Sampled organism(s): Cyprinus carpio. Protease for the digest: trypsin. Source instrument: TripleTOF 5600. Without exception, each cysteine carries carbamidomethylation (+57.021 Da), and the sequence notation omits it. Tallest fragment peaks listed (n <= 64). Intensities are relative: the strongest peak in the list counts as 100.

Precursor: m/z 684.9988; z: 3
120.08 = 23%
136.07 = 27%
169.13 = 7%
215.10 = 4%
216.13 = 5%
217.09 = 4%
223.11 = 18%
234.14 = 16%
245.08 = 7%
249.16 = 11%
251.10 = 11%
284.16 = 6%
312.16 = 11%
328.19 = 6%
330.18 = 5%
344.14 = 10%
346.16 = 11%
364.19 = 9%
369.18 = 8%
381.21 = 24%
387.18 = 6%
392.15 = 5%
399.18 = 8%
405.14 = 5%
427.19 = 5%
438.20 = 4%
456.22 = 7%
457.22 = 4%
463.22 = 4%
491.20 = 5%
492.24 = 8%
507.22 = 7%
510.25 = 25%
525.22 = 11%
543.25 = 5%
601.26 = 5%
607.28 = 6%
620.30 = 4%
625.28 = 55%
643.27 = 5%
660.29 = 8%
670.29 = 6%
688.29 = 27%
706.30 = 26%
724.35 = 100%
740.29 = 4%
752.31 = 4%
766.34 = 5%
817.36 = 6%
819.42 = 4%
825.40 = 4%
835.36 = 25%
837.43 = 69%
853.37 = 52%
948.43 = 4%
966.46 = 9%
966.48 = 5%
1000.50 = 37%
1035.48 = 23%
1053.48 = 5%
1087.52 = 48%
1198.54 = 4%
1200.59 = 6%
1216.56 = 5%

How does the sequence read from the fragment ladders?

Precursor at m/z 684.9988 and 3+, hence neutral mass 2051.975 Da.

The y series is read from the C-terminus and starts from water plus a proton (19.018):
y2 234.14: +215.12 = maybe K + S; order not shown
y3 381.21: +147.07 = F
y4 510.25: +129.04 = E
y5 625.28: +115.03 = D
y6 724.35: +99.07 = V
y7 837.43: +113.08 = L/I
y8 1000.50: +163.07 = Y
y9 1087.52: +87.02 = S
y10 1200.59: +113.07 = L/I
Step from the final y ion to the whole peptide (MH+): 852.39 = a stretch of undetermined residues

b ions: N-terminus first, starting mass one proton (1.007):
b(n) 284.16: +283.15 = a stretch of undetermined residues
b(n) 399.18: +115.02 = D
b(n) 543.25: +144.07 = maybe G + S; order not shown
b(n) 706.30: +163.05 = Y
b(n) 853.37: +147.07 = F
b(n) 966.46: +113.09 = L/I
b(n) 1053.48: +87.02 = S

Partial sequence: [283.15]D[144.07]YFLSYLVDEF[215.12]. Read L as L or I.

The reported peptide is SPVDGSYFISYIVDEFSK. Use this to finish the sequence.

The gap of 283.15 is SPV, calculated 283.153.
The gap of 144.07 is GS, calculated 144.053.
The gap of 215.12 is SK, calculated 215.127.
Peptide mass: 2051.973 Da (calculated).

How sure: 0.99
Fragment matches: y2 (234.14) | y3 (381.21) | y4 (510.25) | y5 (625.28) | y6 (724.35) | y7 (837.43) | y8 (1000.50) | y9 (1087.52) | y10 (1200.59) | b3 (284.16) | b4 (399.18) | b6 (543.25) | b7 (706.30) | b8 (853.37) | b9 (966.46) | b10 (1053.48) | b11 (1216.56) | y2-H2O (216.13) | y3-NH3 (364.19) | y4-H2O (492.24) | y5-H2O (607.28) | y7-H2O (819.42) | b5-H2O (438.20) | b6-H2O (525.22) | b7-H2O (688.29) | b8-H2O (835.36) | b9-H2O (948.43) | b10-H2O (1035.48) | b11-H2O (1198.54) | SY-CO internal (223.11) | SY internal (251.10) | VDE internal (344.14) | PVDG internal (369.18) | Imm-F (120.08) | Imm-Y (136.07)